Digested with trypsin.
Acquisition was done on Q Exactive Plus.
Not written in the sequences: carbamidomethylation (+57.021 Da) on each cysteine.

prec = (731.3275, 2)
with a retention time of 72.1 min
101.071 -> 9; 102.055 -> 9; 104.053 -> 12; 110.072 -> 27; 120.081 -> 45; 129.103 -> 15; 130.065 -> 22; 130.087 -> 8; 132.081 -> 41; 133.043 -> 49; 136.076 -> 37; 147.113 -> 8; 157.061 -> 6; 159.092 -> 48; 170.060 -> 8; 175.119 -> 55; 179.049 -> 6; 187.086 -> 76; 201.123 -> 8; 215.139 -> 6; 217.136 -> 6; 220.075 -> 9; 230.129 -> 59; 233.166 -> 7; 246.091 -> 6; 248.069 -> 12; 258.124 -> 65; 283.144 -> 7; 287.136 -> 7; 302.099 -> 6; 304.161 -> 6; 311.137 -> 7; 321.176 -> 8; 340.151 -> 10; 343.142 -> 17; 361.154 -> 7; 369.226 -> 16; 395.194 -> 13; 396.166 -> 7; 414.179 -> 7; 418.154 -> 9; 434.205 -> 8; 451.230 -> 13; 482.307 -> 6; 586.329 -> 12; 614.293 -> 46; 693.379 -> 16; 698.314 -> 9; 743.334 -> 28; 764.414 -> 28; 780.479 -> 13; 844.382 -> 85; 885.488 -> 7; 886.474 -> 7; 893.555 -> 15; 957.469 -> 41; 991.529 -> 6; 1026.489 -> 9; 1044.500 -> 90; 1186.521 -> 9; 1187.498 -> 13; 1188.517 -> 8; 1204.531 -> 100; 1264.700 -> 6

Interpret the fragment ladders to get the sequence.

The precursor's neutral mass is 1460.640 Da, given m/z 731.3275 and charge 2+.

y ions, from the C-terminus, starting at water plus a proton (19.018):
y1 175.119: +156.101 = R
y2 304.161: +129.042 = E
y3 451.230: +147.069 = F
y4 614.293: +163.063 = Y
y5 743.334: +129.041 = E
y6 844.382: +101.048 = T
y7 957.469: +113.087 = L/I
y8 1044.500: +87.031 = S
y9 1204.531: +160.031 = C(+57.02)
MH+ exceeds the last y ion by 257.12, corresponding to a gap that could be A + W, or E + Q

b series, N-terminal residue first, counted from a proton (1.007):
b2 258.124: +257.117 = a gap that could be A + W, or E + Q
b3 418.154: +160.030 = C(+57.02)

From these steps alone: {257.117}CSLTEYFER. L = Leu or Ile.

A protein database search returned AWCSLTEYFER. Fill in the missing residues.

The gap of 257.117 is AW, calculated 257.116.
The whole peptide comes to 1460.639 Da, against 1460.640 measured.

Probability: 99%
Ion assignments:
m/z 1204.531: y9
m/z 1044.500: y8
m/z 844.382: y6
m/z 258.124: b2
m/z 230.129: a2
m/z 175.119: y1
m/z 133.043: immonium C(cam)
m/z 159.092: immonium W
m/z 614.293: y4
m/z 120.081: immonium F
m/z 957.469: y7
m/z 136.076: immonium Y
m/z 743.334: y5
m/z 343.142: int CSL-H2O
m/z 451.230: y3
m/z 1187.498: y9-NH3
m/z 248.069: int CS
m/z 1186.521: y9-H2O
m/z 1026.489: y8-H2O
m/z 102.055: immonium E
m/z 220.075: int CS-CO
m/z 418.154: b3
m/z 434.205: y3-NH3
m/z 201.123: int SL
m/z 361.154: int CSL
m/z 283.144: int YF-CO
m/z 287.136: y2-NH3
m/z 414.179: y6-NH3++
m/z 311.137: int YF
m/z 215.139: int LT
m/z 304.161: y2